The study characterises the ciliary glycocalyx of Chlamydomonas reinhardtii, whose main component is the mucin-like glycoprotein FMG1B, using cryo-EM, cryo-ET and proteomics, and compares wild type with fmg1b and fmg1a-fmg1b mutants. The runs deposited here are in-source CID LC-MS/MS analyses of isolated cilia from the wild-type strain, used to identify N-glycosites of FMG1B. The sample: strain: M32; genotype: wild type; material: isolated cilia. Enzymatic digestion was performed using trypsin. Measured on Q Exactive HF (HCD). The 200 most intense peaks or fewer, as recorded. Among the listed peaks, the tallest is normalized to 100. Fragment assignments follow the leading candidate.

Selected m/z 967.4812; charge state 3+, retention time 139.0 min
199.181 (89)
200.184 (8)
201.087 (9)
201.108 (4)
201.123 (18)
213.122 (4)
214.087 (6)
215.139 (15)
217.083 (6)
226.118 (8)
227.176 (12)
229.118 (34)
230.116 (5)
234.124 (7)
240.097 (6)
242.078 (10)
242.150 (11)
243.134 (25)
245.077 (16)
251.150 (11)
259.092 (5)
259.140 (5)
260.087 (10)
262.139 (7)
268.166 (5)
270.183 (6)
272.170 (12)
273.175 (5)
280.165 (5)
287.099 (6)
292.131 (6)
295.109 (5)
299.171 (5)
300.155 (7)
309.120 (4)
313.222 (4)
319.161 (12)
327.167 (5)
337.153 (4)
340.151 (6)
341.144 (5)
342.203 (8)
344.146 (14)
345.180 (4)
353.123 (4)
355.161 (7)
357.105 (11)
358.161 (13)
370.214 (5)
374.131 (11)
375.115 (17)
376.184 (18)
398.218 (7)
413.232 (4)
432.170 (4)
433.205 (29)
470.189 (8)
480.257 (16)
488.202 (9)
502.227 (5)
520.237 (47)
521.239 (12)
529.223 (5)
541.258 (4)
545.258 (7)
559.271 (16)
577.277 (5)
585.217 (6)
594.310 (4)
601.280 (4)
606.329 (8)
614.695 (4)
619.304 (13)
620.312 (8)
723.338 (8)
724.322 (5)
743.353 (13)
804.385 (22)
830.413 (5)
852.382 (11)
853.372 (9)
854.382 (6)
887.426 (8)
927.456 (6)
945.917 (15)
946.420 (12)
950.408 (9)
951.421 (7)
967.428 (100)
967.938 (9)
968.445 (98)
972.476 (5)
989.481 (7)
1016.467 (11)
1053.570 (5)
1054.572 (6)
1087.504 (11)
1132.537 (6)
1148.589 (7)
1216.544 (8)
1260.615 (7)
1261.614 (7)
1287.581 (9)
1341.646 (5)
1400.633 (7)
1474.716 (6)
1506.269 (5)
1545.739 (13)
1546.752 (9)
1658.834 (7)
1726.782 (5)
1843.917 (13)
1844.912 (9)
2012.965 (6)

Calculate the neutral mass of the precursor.
2899.422 Da, calculated as (m/z − 1.00728) × 3.

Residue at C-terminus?
That is lysine (K).

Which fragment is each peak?
y2 +DK 262.139, y3 +G 319.161, y4 +G 376.184, y5 +G 433.205, y6 +S 520.237, y7 +V 619.304, y11 989.481, y13 +RD 1260.615, y15 +VD 1474.716, y16 +A 1545.739, y17 +L 1658.834, y19 +NA 1843.917, b2 +II 227.176, b3 +D 342.203, b6 +GSD 601.280, y6-H2O 502.227, y11-NH3 972.476, y12-NH3 1087.504, a2 199.181, int DGS-H2O 242.078, int DGS 260.087, int GGGD 287.099, int NAL 299.171, int LDE-H2O 340.151, int DLD 344.146, int LDE 358.161, int DGSD 375.115, a2 M+1 200.184, y6 M+1 521.239, y7 M+1 620.312, y13 M+1 1261.614, y16 M+1 1546.752, y19 M+1 1844.912

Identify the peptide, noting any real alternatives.
IIDGSDLDEVNALAVDRDGEALVSGGGDK (0.99)

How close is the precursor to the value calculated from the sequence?
m/z (calc) = 967.4755; error = +5.9 ppm.

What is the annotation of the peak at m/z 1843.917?
The annotation at m/z 1843.917 is y19, which stands for the last 19 residues (NALAVDRDGEALVSGGGDK), charge 1+.

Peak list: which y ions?
y2, y3, y4, y5, y6, y7, y11, y13, y15, y16, y17 and y19.